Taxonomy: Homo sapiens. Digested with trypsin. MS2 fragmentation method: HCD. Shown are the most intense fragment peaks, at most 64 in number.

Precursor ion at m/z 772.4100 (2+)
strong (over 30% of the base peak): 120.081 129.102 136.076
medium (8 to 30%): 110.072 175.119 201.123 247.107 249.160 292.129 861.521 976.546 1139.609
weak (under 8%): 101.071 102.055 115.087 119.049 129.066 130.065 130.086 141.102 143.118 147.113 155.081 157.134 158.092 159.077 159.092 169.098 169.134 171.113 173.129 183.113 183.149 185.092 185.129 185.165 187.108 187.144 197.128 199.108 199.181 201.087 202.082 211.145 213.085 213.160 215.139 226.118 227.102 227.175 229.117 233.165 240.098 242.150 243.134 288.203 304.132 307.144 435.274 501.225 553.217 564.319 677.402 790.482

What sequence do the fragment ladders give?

With m/z 772.4100 and charge 2+, the precursor has a neutral mass of 1542.805 Da.

y series, reading in from the C-terminus, initial value water plus a proton (19.018):
y1 175.119: +156.101 = R
y2 288.203: +113.084 = L/I
y3 435.274: +147.071 = F
y4 564.319: +129.045 = E
y5 677.402: +113.083 = L/I
y6 790.482: +113.080 = L/I
y7 861.521: +71.039 = A
y8 976.546: +115.025 = tentatively D
y9 1139.609: +163.063 = Y
From the final y ion to the whole peptide (MH+): 404.20 = a gap, left open

Reading from the N-terminal end, the b series starts at a proton (1.007):
b(n) 129.066: +128.059 = a gap (could be Q, or A + G, in either order)
b(n) 292.129: +163.063 = Y

Between the cleavages of b 292.129 and y 1139.609, by the precursor mass: 113.08 = L/I

These steps get as far as <gap 128.059>YLY<gap 115.025>ALLEFLR, leaving the gaps open. Read L as L or I.

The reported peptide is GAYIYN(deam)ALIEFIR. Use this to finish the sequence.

128.059: GA, 128.059 by calculation
115.025: N(deam), 115.027 by calculation
Calculated mass 1542.808 Da; observed 1542.805 Da.

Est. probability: 99%
Fragment annotation:
136.076 imm Y
120.081 imm F
292.129 b3
1139.609 y9
861.521 y7
976.546 y8
175.119 y1
288.203 y2
101.071 a2
102.055 imm E
790.482 y6
435.274 y3
129.066 b2
677.402 y5
215.139 int IE-CO
158.092 y1-NH3
157.134 int AL-CO
199.181 int LI-CO
243.134 int IE
185.129 int AL
564.319 y4
227.175 int LI